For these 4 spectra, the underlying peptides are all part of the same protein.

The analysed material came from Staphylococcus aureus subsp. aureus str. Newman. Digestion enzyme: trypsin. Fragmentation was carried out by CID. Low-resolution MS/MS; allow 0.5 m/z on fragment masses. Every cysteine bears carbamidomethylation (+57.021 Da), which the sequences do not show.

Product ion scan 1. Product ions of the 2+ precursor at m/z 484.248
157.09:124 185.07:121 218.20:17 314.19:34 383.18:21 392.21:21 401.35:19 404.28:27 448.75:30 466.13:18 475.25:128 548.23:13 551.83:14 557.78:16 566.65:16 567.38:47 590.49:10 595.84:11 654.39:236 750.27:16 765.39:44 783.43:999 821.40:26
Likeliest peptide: AIESYWAK (confidence 0.99)
Fragment annotation: {"783.43": "y6", "654.39": "y5", "475.25": "prec-H2O 2+", "157.09": "a2", "185.07": "b2", "567.38": "y4", "765.39": "y6-H2O", "314.19": "b3", "448.75": "y7 2+", "404.28": "y3", "821.40": "b7", "392.21": "y6 2+", "218.20": "y2"}

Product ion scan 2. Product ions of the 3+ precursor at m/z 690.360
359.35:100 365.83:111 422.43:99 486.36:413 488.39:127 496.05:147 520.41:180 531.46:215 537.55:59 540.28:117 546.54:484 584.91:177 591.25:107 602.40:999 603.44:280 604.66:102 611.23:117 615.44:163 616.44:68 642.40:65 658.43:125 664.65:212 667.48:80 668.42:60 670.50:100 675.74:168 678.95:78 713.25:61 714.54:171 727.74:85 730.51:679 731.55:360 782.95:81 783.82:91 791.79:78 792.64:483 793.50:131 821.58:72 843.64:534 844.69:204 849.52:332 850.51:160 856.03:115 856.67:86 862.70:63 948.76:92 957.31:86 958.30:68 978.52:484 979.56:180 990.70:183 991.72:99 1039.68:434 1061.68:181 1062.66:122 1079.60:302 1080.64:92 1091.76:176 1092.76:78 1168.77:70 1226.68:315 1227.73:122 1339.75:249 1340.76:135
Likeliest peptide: RITDEAYETFLKNEIAR (confidence 0.99)
Fragment annotation: {"602.40": "y5", "730.51": "y6", "843.64": "y7", "978.52": "b8", "546.54": "y9 2+", "792.64": "y13 2+", "486.36": "b4", "731.55": "y6 M+1", "849.52": "b7", "1226.68": "b10", "1079.60": "b9", "603.44": "y5 M+1", "1339.75": "b11", "531.46": "b9-H2O 2+", "844.69": "y7 M+1", "990.70": "y8", "979.56": "b8 M+1", "1091.76": "y9", "615.44": "b5", "850.51": "b7 M+1", "496.05": "y8 2+", "1340.76": "b11 M+1", "488.39": "y4", "658.43": "a6", "1227.73": "b10 M+1", "611.23": "y10 2+", "540.28": "b9 2+", "856.03": "b14 2+", "365.83": "y6 2+", "359.35": "y3", "670.50": "b11 2+", "422.43": "y7 2+", "991.72": "y8 M+1", "1080.64": "b9 M+1", "957.31": "y16 2+", "791.79": "b13 2+", "1092.76": "y9 M+1", "821.58": "a7", "616.44": "b5 M+1", "537.55": "y9-H2O 2+"}

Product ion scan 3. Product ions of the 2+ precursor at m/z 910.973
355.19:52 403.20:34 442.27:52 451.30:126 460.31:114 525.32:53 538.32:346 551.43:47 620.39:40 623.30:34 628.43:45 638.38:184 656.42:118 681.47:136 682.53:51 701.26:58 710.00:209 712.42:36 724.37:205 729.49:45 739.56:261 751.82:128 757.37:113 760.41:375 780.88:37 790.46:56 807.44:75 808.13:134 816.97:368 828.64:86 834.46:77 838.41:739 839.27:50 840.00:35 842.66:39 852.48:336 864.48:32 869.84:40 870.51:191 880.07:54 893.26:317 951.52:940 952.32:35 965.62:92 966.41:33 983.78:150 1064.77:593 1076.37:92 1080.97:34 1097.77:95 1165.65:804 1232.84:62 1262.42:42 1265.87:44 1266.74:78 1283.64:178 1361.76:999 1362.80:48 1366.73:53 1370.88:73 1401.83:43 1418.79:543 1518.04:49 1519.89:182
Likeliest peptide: GMLTGPVTILNWSFER (confidence 0.99)
Fragment annotation: {"1361.76": "y11", "951.52": "y7", "1165.65": "y9", "838.41": "y6", "1064.77": "y8", "1418.79": "y12", "760.41": "y13 2+", "816.97": "y14 2+", "538.32": "y4", "852.48": "b9-H2O", "739.56": "b8-H2O", "710.00": "y12 2+", "724.37": "y5", "870.51": "b9", "638.38": "b7-H2O", "1519.89": "y13", "1283.64": "b12", "983.78": "b10", "681.47": "y11 2+", "808.13": "y14-H2O 2+", "451.30": "y3", "656.42": "b7", "460.31": "b5", "757.37": "b8", "1097.77": "b11", "965.62": "b10-H2O", "1266.74": "b12-NH3", "1370.88": "b13", "442.27": "b5-H2O", "839.27": "y6 M+1", "1362.80": "y11 M+1", "729.49": "a8", "628.43": "a7", "1401.83": "y12-NH3", "403.20": "b4"}

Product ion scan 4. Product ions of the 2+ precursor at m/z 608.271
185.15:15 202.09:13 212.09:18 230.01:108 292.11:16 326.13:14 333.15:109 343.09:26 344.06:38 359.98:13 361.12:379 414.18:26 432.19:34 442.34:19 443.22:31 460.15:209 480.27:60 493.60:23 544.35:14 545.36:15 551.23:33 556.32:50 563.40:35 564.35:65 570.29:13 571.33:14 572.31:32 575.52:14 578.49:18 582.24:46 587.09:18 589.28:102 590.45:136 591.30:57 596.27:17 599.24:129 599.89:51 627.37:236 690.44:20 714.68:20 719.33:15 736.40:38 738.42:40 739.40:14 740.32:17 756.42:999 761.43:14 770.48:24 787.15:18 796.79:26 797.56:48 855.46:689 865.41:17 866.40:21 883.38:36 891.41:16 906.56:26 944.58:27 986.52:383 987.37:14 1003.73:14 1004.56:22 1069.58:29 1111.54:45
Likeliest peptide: NDMVEFFGEK (confidence 0.99)
Fragment annotation: {"756.42": "y6", "855.46": "y7", "986.52": "y8", "361.12": "b3", "627.37": "y5", "460.15": "b4", "599.24": "prec-H2O 2+", "333.15": "y3 or a3", "230.01": "b2", "589.28": "b5", "480.27": "y4", "738.42": "y6-H2O", "736.40": "b6", "344.06": "b3-NH3", "883.38": "b7", "432.19": "a4", "551.23": "y9 2+", "572.31": "b5-NH3", "443.22": "b4-NH3", "1069.58": "b9", "343.09": "b3-H2O", "866.40": "b7-NH3", "987.37": "y8 M+1"}

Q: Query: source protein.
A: 5-methyltetrahydropteroyltriglutamate--homocysteine methyltransferase (metE, A6QE38).

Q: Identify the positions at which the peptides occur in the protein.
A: AIESYWAK (23-30), RITDEAYETFLKNEIAR (440-456), NDMVEFFGEK (477-486), GMLTGPVTILNWSFER (539-554).

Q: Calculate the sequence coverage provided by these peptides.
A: In residues: 51 of 742, or 7%.